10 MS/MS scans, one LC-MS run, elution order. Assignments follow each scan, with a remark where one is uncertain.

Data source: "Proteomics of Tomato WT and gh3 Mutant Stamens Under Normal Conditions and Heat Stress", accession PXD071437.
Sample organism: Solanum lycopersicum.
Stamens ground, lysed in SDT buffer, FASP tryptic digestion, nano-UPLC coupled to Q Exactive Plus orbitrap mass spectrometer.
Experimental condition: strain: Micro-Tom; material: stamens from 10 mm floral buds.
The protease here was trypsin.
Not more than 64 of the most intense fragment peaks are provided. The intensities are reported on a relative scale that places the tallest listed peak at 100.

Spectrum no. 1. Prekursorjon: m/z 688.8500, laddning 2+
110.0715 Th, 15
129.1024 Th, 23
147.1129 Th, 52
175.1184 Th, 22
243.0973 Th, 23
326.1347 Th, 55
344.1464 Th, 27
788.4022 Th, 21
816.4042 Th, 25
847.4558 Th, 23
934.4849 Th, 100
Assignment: [Acetyl]-AETVSGESKAEVK [90%]
Protein match: Probable 6-phosphogluconolactonase (LOC101262229, A0A3Q7ID18) | Species: Solanum lycopersicum
Peak labels:
110.0715 Th, 15 unassigned
129.1024 Th, 23 y(1)-H2O
147.1129 Th, 52 y(1)
175.1184 Th, 22 unassigned
243.0973 Th, 23 b(2)
326.1347 Th, 55 b(3)-H2O
344.1464 Th, 27 b(3)
788.4022 Th, 21 unassigned
816.4042 Th, 25 unassigned
847.4558 Th, 23 y(8)
934.4849 Th, 100 y(9)

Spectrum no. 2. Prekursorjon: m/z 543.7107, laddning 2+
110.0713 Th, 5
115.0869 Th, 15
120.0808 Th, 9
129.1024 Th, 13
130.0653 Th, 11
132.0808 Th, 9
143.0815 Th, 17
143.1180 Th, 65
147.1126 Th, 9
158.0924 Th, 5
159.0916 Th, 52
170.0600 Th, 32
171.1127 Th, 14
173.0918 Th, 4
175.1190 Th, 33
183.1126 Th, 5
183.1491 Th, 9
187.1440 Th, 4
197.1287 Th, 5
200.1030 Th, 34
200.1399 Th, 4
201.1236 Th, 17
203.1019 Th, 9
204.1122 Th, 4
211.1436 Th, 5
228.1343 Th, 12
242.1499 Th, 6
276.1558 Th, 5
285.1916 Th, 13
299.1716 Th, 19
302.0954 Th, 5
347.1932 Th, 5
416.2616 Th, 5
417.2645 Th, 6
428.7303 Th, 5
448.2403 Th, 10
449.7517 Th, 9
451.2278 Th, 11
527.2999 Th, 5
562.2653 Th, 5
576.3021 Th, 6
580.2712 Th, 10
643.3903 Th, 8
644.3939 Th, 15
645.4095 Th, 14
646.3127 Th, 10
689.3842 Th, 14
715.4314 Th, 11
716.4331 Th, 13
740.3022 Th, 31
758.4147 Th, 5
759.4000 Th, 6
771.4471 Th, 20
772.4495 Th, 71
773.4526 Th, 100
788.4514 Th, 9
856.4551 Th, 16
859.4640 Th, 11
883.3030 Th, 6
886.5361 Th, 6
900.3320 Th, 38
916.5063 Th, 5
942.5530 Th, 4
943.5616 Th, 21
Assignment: WC[Carbamidomethyl]C[Carbamidomethyl]EFER [99%]
Protein match: Bet v I/Major latex protein domain-containing protein (LOC101259244, A0A3Q7GDF2) | Species: Solanum lycopersicum
Peak labels:
110.0713 Th, 5 unassigned
115.0869 Th, 15 unassigned
120.0808 Th, 9 imm(F)
129.1024 Th, 13 unassigned
130.0653 Th, 11 unassigned
132.0808 Th, 9 unassigned
143.0815 Th, 17 unassigned
143.1180 Th, 65 unassigned
147.1126 Th, 9 unassigned
158.0924 Th, 5 y(1)-NH3
159.0916 Th, 52 imm(W)
170.0600 Th, 32 unassigned
171.1127 Th, 14 unassigned
173.0918 Th, 4 unassigned
175.1190 Th, 33 y(1)
183.1126 Th, 5 unassigned
183.1491 Th, 9 unassigned
187.1440 Th, 4 unassigned
197.1287 Th, 5 unassigned
200.1030 Th, 34 unassigned
200.1399 Th, 4 unassigned
201.1236 Th, 17 unassigned
203.1019 Th, 9 unassigned
204.1122 Th, 4 unassigned
211.1436 Th, 5 unassigned
228.1343 Th, 12 unassigned
242.1499 Th, 6 unassigned
276.1558 Th, 5 unassigned
285.1916 Th, 13 unassigned
299.1716 Th, 19 unassigned
302.0954 Th, 5 unassigned
347.1932 Th, 5 unassigned
416.2616 Th, 5 unassigned
417.2645 Th, 6 unassigned
428.7303 Th, 5 unassigned
448.2403 Th, 10 unassigned
449.7517 Th, 9 unassigned
451.2278 Th, 11 y(3)
527.2999 Th, 5 unassigned
562.2653 Th, 5 y(4)-H2O
576.3021 Th, 6 unassigned
580.2712 Th, 10 y(4)
643.3903 Th, 8 unassigned
644.3939 Th, 15 unassigned
645.4095 Th, 14 unassigned
646.3127 Th, 10 unassigned
689.3842 Th, 14 unassigned
715.4314 Th, 11 unassigned
716.4331 Th, 13 unassigned
740.3022 Th, 31 y(5)
758.4147 Th, 5 unassigned
759.4000 Th, 6 unassigned
771.4471 Th, 20 unassigned
772.4495 Th, 71 unassigned
773.4526 Th, 100 unassigned
788.4514 Th, 9 unassigned
856.4551 Th, 16 unassigned
859.4640 Th, 11 unassigned
883.3030 Th, 6 y(6)-NH3
886.5361 Th, 6 unassigned
900.3320 Th, 38 y(6)
916.5063 Th, 5 unassigned
942.5530 Th, 4 unassigned
943.5616 Th, 21 unassigned
Looks chimeric with: AAGIGAVQAVAR/2 at m/z 542.32, with 143.0815 -> b(2); 200.1030 -> b(3); 416.2616 -> y(4); 643.3903 -> y(6); 771.4471 -> y(8)

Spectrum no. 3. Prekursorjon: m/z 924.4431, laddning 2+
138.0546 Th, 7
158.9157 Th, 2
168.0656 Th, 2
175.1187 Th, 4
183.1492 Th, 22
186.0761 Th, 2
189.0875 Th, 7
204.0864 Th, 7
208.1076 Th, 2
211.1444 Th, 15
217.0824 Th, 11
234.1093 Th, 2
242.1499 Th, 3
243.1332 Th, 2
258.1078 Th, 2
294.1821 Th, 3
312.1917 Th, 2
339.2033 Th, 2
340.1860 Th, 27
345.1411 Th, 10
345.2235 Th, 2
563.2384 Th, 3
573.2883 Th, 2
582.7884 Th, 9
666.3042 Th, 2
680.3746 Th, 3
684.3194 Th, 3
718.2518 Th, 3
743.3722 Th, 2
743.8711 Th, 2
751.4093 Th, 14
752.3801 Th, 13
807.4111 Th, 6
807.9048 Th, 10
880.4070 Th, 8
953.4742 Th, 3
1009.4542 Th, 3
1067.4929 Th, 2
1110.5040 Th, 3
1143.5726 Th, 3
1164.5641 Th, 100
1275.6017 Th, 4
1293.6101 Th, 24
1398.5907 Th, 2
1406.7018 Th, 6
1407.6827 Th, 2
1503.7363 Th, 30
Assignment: SEQPIEPNSDATYAGLR [99%]
Protein match: Glycine-rich protein (A0A3Q7EA25) | Species: Solanum lycopersicum
Peak labels:
138.0546 Th, 7 unassigned
158.9157 Th, 2 unassigned
168.0656 Th, 2 unassigned
175.1187 Th, 4 y(1)
183.1492 Th, 22 PI-CO internal
186.0761 Th, 2 unassigned
189.0875 Th, 7 a(2)
204.0864 Th, 7 unassigned
208.1076 Th, 2 unassigned
211.1444 Th, 15 PI internal
217.0824 Th, 11 b(2)
234.1093 Th, 2 unassigned
242.1499 Th, 3 AGL internal
243.1332 Th, 2 IE internal
258.1078 Th, 2 EQ internal
294.1821 Th, 3 unassigned
312.1917 Th, 2 unassigned
339.2033 Th, 2 QPI internal
340.1860 Th, 27 PIE internal
345.1411 Th, 10 b(3)
345.2235 Th, 2 y(3)
563.2384 Th, 3 unassigned
573.2883 Th, 2 unassigned
582.7884 Th, 9 y(11)++
666.3042 Th, 2 b(6)-H2O
680.3746 Th, 3 y(6)
684.3194 Th, 3 b(6)
718.2518 Th, 3 unassigned
743.3722 Th, 2 y(14)-H2O++
743.8711 Th, 2 y(14)-NH3++
751.4093 Th, 14 y(7)
752.3801 Th, 13 y(14)++
807.4111 Th, 6 y(15)-H2O++
807.9048 Th, 10 y(15)-NH3++
880.4070 Th, 8 unassigned
953.4742 Th, 3 y(9)
1009.4542 Th, 3 unassigned
1067.4929 Th, 2 unassigned
1110.5040 Th, 3 unassigned
1143.5726 Th, 3 unassigned
1164.5641 Th, 100 y(11)
1275.6017 Th, 4 y(12)-H2O
1293.6101 Th, 24 y(12)
1398.5907 Th, 2 unassigned
1406.7018 Th, 6 y(13)
1407.6827 Th, 2 unassigned
1503.7363 Th, 30 y(14)

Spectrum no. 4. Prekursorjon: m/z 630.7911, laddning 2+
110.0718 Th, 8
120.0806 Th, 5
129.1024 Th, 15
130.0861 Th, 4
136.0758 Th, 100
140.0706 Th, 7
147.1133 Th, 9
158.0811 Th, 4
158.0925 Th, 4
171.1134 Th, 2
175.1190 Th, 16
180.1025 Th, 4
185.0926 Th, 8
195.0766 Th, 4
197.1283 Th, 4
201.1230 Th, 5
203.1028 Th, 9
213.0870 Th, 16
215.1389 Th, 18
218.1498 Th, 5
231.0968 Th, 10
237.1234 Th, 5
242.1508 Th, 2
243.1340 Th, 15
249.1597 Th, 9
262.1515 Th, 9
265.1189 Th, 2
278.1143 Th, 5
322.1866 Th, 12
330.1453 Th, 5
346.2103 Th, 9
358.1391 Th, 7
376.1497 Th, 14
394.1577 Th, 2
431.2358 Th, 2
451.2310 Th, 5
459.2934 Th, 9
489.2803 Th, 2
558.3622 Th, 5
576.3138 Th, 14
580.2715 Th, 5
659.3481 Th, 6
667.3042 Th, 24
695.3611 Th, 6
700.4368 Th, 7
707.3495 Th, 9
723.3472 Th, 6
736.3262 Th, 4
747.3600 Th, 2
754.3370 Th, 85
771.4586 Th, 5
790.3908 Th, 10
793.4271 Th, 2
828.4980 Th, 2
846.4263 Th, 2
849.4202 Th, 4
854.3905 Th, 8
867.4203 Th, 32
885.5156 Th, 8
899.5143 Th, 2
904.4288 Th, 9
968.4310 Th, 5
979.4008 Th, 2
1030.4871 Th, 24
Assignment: ETYLSSEEFR [99%]
Protein match: HP domain-containing protein (LOC101259383, A0A3Q7EWB6) | Species: Solanum lycopersicum
Peak labels:
110.0718 Th, 8 unassigned
120.0806 Th, 5 imm(F)
129.1024 Th, 15 unassigned
130.0861 Th, 4 unassigned
136.0758 Th, 100 imm(Y)
140.0706 Th, 7 unassigned
147.1133 Th, 9 unassigned
158.0811 Th, 4 unassigned
158.0925 Th, 4 y(1)-NH3
171.1134 Th, 2 unassigned
175.1190 Th, 16 y(1)
180.1025 Th, 4 unassigned
185.0926 Th, 8 unassigned
195.0766 Th, 4 unassigned
197.1283 Th, 4 unassigned
201.1230 Th, 5 LS internal
203.1028 Th, 9 a(2)
213.0870 Th, 16 b(2)-H2O
215.1389 Th, 18 unassigned
218.1498 Th, 5 unassigned
231.0968 Th, 10 b(2)
237.1234 Th, 5 TY-CO internal
242.1508 Th, 2 unassigned
243.1340 Th, 15 unassigned
249.1597 Th, 9 unassigned
262.1515 Th, 9 unassigned
265.1189 Th, 2 TY internal
278.1143 Th, 5 unassigned
322.1866 Th, 12 y(2)
330.1453 Th, 5 unassigned
346.2103 Th, 9 unassigned
358.1391 Th, 7 unassigned
376.1497 Th, 14 b(3)-H2O
394.1577 Th, 2 b(3)
431.2358 Th, 2 unassigned
451.2310 Th, 5 y(3)
459.2934 Th, 9 unassigned
489.2803 Th, 2 unassigned
558.3622 Th, 5 unassigned
576.3138 Th, 14 unassigned
580.2715 Th, 5 y(4)
659.3481 Th, 6 unassigned
667.3042 Th, 24 y(5)
695.3611 Th, 6 unassigned
700.4368 Th, 7 unassigned
707.3495 Th, 9 unassigned
723.3472 Th, 6 unassigned
736.3262 Th, 4 y(6)-H2O
747.3600 Th, 2 unassigned
754.3370 Th, 85 y(6)
771.4586 Th, 5 unassigned
790.3908 Th, 10 unassigned
793.4271 Th, 2 unassigned
828.4980 Th, 2 unassigned
846.4263 Th, 2 unassigned
849.4202 Th, 4 unassigned
854.3905 Th, 8 unassigned
867.4203 Th, 32 y(7)
885.5156 Th, 8 unassigned
899.5143 Th, 2 unassigned
904.4288 Th, 9 unassigned
968.4310 Th, 5 unassigned
979.4008 Th, 2 unassigned
1030.4871 Th, 24 y(8)
Looks chimeric with: IELM[Oxidation]KNDM[Oxidation]GGAAAVLGAAK/3 at m/z 631.33, with 147.1133 -> y(1); 218.1498 -> y(2); 243.1340 -> b(2); 346.2103 -> y(4); 459.2934 -> y(5); 558.3622 -> y(6); 700.4368 -> y(8); 828.4980 -> y(10); 885.5156 -> y(11)

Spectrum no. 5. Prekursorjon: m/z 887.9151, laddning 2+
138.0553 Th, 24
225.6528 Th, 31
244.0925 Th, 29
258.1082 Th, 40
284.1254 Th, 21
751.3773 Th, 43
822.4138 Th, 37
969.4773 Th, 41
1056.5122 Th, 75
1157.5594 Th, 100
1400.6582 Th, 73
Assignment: TSSVNETSFASQFQNK [90%]
Protein match: J domain-containing protein (A0A3Q7H1D4) | Species: Solanum lycopersicum
Peak labels:
138.0553 Th, 24 unassigned
225.6528 Th, 31 unassigned
244.0925 Th, 29 NE internal
258.1082 Th, 40 b(3)-H2O
284.1254 Th, 21 unassigned
751.3773 Th, 43 y(6)
822.4138 Th, 37 y(7)
969.4773 Th, 41 y(8)
1056.5122 Th, 75 y(9)
1157.5594 Th, 100 y(10)
1400.6582 Th, 73 y(12)

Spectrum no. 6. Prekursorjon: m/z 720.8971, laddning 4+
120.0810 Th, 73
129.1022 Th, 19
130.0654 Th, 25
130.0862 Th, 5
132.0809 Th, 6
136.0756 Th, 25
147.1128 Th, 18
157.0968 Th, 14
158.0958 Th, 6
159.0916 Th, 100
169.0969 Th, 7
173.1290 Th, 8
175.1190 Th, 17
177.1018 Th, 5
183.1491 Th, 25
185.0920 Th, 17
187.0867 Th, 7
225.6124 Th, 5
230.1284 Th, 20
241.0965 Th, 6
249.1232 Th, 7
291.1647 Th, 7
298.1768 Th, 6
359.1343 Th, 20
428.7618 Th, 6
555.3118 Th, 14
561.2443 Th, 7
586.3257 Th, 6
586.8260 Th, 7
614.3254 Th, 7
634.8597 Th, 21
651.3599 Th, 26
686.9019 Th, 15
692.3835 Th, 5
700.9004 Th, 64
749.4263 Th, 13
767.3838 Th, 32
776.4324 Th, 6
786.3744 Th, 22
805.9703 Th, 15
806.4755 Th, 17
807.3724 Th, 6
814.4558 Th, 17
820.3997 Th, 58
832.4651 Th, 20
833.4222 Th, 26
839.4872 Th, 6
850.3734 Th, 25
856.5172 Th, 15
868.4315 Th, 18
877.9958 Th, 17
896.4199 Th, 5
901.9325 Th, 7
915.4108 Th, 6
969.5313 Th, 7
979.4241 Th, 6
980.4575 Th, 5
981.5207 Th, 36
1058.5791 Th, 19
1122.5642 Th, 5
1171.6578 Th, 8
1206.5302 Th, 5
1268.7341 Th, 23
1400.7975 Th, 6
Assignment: WAPSPPKEPNLPALNPISDPEKELIK [60%]
Peak labels:
120.0810 Th, 73 unassigned
129.1022 Th, 19 y(1)-H2O
130.0654 Th, 25 unassigned
130.0862 Th, 5 y(1)-NH3
132.0809 Th, 6 unassigned
136.0756 Th, 25 unassigned
147.1128 Th, 18 y(1)
157.0968 Th, 14 unassigned
158.0958 Th, 6 unassigned
159.0916 Th, 100 imm(W)
169.0969 Th, 7 unassigned
173.1290 Th, 8 unassigned
175.1190 Th, 17 unassigned
177.1018 Th, 5 unassigned
183.1491 Th, 25 unassigned
185.0920 Th, 17 unassigned
187.0867 Th, 7 unassigned
225.6124 Th, 5 unassigned
230.1284 Th, 20 a(2)
241.0965 Th, 6 unassigned
249.1232 Th, 7 unassigned
291.1647 Th, 7 unassigned
298.1768 Th, 6 PIS internal
359.1343 Th, 20 unassigned
428.7618 Th, 6 y(7)++
555.3118 Th, 14 y(15)+++
561.2443 Th, 7 unassigned
586.3257 Th, 6 y(10)++
586.8260 Th, 7 y(10)++ 13C
614.3254 Th, 7 unassigned
634.8597 Th, 21 y(11)++
651.3599 Th, 26 unassigned
686.9019 Th, 15 unassigned
692.3835 Th, 5 unassigned
700.9004 Th, 64 unassigned
749.4263 Th, 13 unassigned
767.3838 Th, 32 unassigned
776.4324 Th, 6 unassigned
786.3744 Th, 22 unassigned
805.9703 Th, 15 unassigned
806.4755 Th, 17 unassigned
807.3724 Th, 6 unassigned
814.4558 Th, 17 unassigned
820.3997 Th, 58 unassigned
832.4651 Th, 20 y(15)++
833.4222 Th, 26 unassigned
839.4872 Th, 6 y(7)-NH3
850.3734 Th, 25 unassigned
856.5172 Th, 15 y(7)
868.4315 Th, 18 unassigned
877.9958 Th, 17 unassigned
896.4199 Th, 5 unassigned
901.9325 Th, 7 unassigned
915.4108 Th, 6 unassigned
969.5313 Th, 7 unassigned
979.4241 Th, 6 unassigned
980.4575 Th, 5 unassigned
981.5207 Th, 36 unassigned
1058.5791 Th, 19 y(9)
1122.5642 Th, 5 unassigned
1171.6578 Th, 8 y(10)
1206.5302 Th, 5 unassigned
1268.7341 Th, 23 y(11)
1400.7975 Th, 6 unassigned

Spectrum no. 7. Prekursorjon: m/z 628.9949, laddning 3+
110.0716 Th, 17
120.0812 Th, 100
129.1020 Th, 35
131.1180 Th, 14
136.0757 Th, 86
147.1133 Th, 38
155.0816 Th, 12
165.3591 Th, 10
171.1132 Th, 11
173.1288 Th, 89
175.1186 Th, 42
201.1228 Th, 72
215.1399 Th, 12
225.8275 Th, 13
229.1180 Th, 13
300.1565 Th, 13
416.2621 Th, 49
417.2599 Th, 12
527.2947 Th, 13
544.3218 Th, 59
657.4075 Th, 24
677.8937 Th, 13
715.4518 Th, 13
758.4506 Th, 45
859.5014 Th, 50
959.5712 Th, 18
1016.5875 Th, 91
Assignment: SLVDYGYEVTTIQGALR [90%]
Peak labels:
110.0716 Th, 17 unassigned
120.0812 Th, 100 unassigned
129.1020 Th, 35 unassigned
131.1180 Th, 14 unassigned
136.0757 Th, 86 imm(Y)
147.1133 Th, 38 unassigned
155.0816 Th, 12 unassigned
165.3591 Th, 10 unassigned
171.1132 Th, 11 unassigned
173.1288 Th, 89 a(2)
175.1186 Th, 42 y(1)
201.1228 Th, 72 b(2)
215.1399 Th, 12 TI internal
225.8275 Th, 13 unassigned
229.1180 Th, 13 EV internal
300.1565 Th, 13 unassigned
416.2621 Th, 49 y(4)
417.2599 Th, 12 unassigned
527.2947 Th, 13 y(5)-NH3
544.3218 Th, 59 y(5)
657.4075 Th, 24 y(6)
677.8937 Th, 13 unassigned
715.4518 Th, 13 unassigned
758.4506 Th, 45 y(7)
859.5014 Th, 50 y(8)
959.5712 Th, 18 unassigned
1016.5875 Th, 91 unassigned

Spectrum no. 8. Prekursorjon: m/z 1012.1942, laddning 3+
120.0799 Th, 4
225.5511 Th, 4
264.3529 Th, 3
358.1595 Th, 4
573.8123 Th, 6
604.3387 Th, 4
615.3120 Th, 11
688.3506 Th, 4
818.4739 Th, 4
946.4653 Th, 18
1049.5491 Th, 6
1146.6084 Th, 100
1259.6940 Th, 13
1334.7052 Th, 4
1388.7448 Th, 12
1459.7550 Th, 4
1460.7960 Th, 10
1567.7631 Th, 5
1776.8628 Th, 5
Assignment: EDVRDAFISLTAGSLAELPSGSTIGTASLR [90%]
Protein match: Porphobilinogen deaminase, chloroplastic (LOC101257684, A0A3Q7HGD7) | Species: Solanum lycopersicum
Peak labels:
120.0799 Th, 4 imm(F)
225.5511 Th, 4 unassigned
264.3529 Th, 3 unassigned
358.1595 Th, 4 unassigned
573.8123 Th, 6 y(12)++
604.3387 Th, 4 y(6)
615.3120 Th, 11 b(11)-H2O++
688.3506 Th, 4 b(13)++
818.4739 Th, 4 y(8)
946.4653 Th, 18 b(8)
1049.5491 Th, 6 y(11)
1146.6084 Th, 100 y(12)
1259.6940 Th, 13 y(13)
1334.7052 Th, 4 unassigned
1388.7448 Th, 12 y(14)
1459.7550 Th, 4 y(15)
1460.7960 Th, 10 unassigned
1567.7631 Th, 5 unassigned
1776.8628 Th, 5 unassigned

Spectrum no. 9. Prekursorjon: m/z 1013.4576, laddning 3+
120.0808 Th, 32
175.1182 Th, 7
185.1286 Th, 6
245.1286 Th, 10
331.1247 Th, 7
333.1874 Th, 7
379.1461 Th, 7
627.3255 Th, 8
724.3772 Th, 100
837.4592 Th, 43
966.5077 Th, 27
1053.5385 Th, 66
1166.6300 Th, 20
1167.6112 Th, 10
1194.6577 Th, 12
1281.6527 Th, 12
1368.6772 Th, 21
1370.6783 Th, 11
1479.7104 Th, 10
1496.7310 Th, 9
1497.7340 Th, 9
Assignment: ALDGDSDVYEC[Carbamidomethyl]AFVQSDISELPFFASR [90%]
Protein match: malate dehydrogenase (A0A3Q7GH43) | Species: Solanum lycopersicum
Peak labels:
120.0808 Th, 32 imm(F)
175.1182 Th, 7 y(1)
185.1286 Th, 6 b(2)
245.1286 Th, 10 y(2)-NH3
331.1247 Th, 7 QSD internal
333.1874 Th, 7 y(3)
379.1461 Th, 7 C[Carbamidomethyl]AF internal
627.3255 Th, 8 y(5)
724.3772 Th, 100 y(6)
837.4592 Th, 43 y(7)
966.5077 Th, 27 y(8)
1053.5385 Th, 66 y(9)
1166.6300 Th, 20 y(10)
1167.6112 Th, 10 unassigned
1194.6577 Th, 12 unassigned
1281.6527 Th, 12 y(11)
1368.6772 Th, 21 y(12)
1370.6783 Th, 11 unassigned
1479.7104 Th, 10 y(13)-NH3
1496.7310 Th, 9 y(13)
1497.7340 Th, 9 y(13) 13C

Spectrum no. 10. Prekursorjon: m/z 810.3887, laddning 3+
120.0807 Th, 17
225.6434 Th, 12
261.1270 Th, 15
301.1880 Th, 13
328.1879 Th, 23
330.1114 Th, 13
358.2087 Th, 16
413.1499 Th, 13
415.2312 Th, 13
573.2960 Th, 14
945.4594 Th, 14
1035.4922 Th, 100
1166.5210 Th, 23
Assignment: ESMTLTVLQM[Oxidation]LMGGGGSFSAGGPGK [70%]; else ESM[Oxidation]TLTVLQMLMGGGGSFSAGGPGK [10%]; else ESMTLTVLQMLM[Oxidation]GGGGSFSAGGPGK [10%]
Protein match: Uncharacterized protein (LOC101262892, A0A3Q7J3G4) | Species: Solanum lycopersicum
Peak labels, taking the likeliest candidate:
120.0807 Th, 17 imm(F)
225.6434 Th, 12 unassigned
261.1270 Th, 15 M[Oxidation]L internal
301.1880 Th, 13 y(3)
328.1879 Th, 23 unassigned
330.1114 Th, 13 b(3)-H2O
358.2087 Th, 16 y(4)
413.1499 Th, 13 unassigned
415.2312 Th, 13 y(5)
573.2960 Th, 14 y(7)
945.4594 Th, 14 unassigned
1035.4922 Th, 100 y(13)
1166.5210 Th, 23 y(14)